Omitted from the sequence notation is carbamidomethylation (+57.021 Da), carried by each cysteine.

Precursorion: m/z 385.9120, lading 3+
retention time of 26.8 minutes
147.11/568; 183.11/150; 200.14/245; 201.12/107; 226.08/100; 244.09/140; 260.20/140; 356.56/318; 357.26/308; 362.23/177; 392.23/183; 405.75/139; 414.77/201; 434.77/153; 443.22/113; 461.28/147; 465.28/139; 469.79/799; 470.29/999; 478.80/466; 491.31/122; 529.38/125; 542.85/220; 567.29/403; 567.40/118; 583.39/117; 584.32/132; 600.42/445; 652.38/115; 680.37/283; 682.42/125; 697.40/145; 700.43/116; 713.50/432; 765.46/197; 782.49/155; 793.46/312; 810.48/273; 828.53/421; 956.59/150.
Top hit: AKQDLARLLK [confident]
Formula: C51H94N16O14; Theoretical neutral mass: 1154.7135 Da; Error: +0.5 ppm; Share of listed intensity explained: 64%; Backbone bonds with an ion: 9 of 9; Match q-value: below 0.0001; Residues the ladder does not order: none
Peaks accounted for: 147.11 [y1] | 183.11 [b2-NH3] | 200.14 [b2] | 244.09 [int. QD] | 260.20 [y2] | 357.26 [y6²⁺] | 362.23 [y9³⁺] | 392.23 [b7²⁺] | 414.77 [y7²⁺] | 443.22 [b4] | 469.79 [y8-H2O²⁺] | 470.29 [y8-NH3²⁺] | 478.80 [y8²⁺] | 529.38 [y4] | 542.85 [y9²⁺] | 583.39 [y5-NH3] | 600.42 [y5] | 713.50 [y6] | 828.53 [y7] | 956.59 [y8]

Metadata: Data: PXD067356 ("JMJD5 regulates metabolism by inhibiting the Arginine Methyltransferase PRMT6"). Species in the dataset: Homo sapiens and Mus musculus. Experimental condition: genotype: JMJD5 catalytically dead mutant. For digestion, trypsin was used. Data were collected with HCD fragmentation on Orbitrap Fusion Lumos.